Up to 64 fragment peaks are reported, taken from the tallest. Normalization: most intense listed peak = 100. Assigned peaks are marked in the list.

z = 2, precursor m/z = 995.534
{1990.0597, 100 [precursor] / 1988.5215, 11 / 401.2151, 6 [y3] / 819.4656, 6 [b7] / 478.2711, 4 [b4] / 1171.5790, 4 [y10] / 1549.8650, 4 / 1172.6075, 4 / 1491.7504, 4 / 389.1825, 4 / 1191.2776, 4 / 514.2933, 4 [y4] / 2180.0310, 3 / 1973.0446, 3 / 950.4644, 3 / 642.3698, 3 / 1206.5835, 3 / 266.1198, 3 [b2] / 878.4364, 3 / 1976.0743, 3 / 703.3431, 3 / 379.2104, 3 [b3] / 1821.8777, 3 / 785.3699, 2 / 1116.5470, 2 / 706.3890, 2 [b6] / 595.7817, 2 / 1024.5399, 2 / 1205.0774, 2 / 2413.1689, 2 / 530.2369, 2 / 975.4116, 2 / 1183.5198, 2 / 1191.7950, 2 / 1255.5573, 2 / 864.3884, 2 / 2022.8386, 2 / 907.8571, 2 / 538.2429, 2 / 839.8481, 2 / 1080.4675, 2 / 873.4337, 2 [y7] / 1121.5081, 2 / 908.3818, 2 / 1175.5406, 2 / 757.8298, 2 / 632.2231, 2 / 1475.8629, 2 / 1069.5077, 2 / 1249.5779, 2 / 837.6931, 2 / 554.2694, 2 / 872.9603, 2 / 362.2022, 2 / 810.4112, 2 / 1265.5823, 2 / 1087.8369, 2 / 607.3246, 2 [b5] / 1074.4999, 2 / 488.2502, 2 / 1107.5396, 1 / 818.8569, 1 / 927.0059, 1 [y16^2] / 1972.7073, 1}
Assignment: HQLVEVIGQLEETLPER
Est. probability: 90%
Elemental formula: C87H144N24O29 | Cleavages seen: 10 of 16 | Protein: Synemin (Synm, Q70IV5) | Precursor neutral mass: 1989.053 Da | Order taken from the database: G8-L10, E11-T13, P15-R17

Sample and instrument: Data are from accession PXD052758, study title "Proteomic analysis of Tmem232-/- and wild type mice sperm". This one is from Mus musculus. Recorded for this sample: material: sperm from caudal epididymis; time: 8 weeks old; multiplexed genotypes: Tmem232 knockout and wild type. The proteins underwent trypsin digestion. Acquired on timsTOF Pro. Peaks come from MaxQuant's processed lists, in which most multiply charged fragments are given as 1+.